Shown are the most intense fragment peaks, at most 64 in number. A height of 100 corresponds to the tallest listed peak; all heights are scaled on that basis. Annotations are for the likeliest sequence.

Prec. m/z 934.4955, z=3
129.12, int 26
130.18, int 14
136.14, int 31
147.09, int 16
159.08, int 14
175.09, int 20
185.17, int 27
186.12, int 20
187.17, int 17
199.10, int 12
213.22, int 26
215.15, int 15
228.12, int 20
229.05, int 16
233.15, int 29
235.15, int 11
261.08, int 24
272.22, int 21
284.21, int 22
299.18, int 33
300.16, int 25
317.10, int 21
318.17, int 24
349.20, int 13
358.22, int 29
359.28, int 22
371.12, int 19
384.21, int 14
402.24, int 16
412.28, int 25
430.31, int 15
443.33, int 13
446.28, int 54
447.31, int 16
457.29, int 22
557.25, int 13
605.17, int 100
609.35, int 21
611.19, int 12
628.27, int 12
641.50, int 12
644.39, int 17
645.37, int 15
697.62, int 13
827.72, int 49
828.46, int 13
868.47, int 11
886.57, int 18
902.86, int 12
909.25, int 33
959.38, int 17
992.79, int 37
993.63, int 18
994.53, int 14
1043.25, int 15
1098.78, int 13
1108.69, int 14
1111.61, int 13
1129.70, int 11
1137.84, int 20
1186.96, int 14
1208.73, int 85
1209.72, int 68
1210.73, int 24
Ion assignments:
- Imm-Y, 136.14
- b2, 159.08
- y1, 175.09
- y2-H2O, 228.12
- b4-H2O, 299.18
- b4, 317.10
- a5, 402.24
- b5-H2O, 412.28
- b5, 430.31
- y5, 557.25
- y11^2, 605.17
- y6, 644.39
- y13^2, 697.62
- y15^2, 827.72
- b9-H2O or y8-H2O, 868.47
- y8 or b9, 886.57
- y16^2, 909.25
- y10, 1111.61
- y21^2, 1186.96
- y11, 1208.73
- y11 M+1, 1209.72
Shortlist:
1. ASGTIVEEVVYPYGKPPQIESPLTAR [0.99]
Mods: none | Monoisotopic mass: 2800.4647 Da | Error: -0.0 ppm | Explained intensity: 43% | From protein: Nicotinate phosphoribosyltransferase (MSMEI_4784, I7G6B0) | Observed mass: 2800.465 Da

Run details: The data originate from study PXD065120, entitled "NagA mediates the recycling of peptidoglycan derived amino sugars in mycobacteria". The origin of the sample is Mycolicibacterium smegmatis. Cleaved with trypsin. The instrument in this experiment was Orbitrap Fusion. The fragment scans are low resolution (about ±0.5 m/z).